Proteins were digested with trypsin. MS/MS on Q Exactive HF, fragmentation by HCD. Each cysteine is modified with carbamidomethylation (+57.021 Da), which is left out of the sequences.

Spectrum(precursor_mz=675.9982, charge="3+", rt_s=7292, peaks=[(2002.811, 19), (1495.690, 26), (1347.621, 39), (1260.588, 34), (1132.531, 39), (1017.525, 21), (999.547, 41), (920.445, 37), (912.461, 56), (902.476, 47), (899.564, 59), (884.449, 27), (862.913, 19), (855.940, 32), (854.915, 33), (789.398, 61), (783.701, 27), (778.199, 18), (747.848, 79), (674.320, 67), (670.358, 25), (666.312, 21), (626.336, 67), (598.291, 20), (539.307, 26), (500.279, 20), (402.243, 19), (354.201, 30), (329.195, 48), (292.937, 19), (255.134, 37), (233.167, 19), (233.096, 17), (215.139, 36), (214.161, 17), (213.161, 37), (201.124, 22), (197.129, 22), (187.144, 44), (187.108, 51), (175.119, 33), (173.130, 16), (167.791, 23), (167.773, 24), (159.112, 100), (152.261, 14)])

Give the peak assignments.
y(1)+ +R (175.119) | y(3)+ +QV (402.243) | y(4)+ +H (539.307) | y(5)+ +S (626.336) | y(6)+ +Y (789.398) | y(7)+ +L (902.476) | y(8)+ +D (1017.525) | y(9)+ +D (1132.531) | y(11)+ +GA (1260.588) | y(12)+ +S (1347.621) | y(12)++ (674.320) | y(13)++ +F (747.848) | y(15)++ +TL (854.915) | y(16)++ +M (920.445) | b(2)+ +SV (187.108) | a(2)+ (159.112) | internal TL-CO (187.144) | internal TL-H2O (197.129) | internal TL (215.139) | internal MT (233.096)

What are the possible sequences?
SVMTLFSGADDLYSHQVR [confident, 99%]

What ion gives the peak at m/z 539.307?
m/z 539.307 corresponds to y(4)+, i.e. the last 4 residues (HQVR), charge 1+.

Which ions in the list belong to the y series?
y1, y3, y4, y5, y6, y7, y8, y9, y11, y12, y13, y15 and y16.

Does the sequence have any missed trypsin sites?
Missed cleavages: none.

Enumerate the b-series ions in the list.
b2.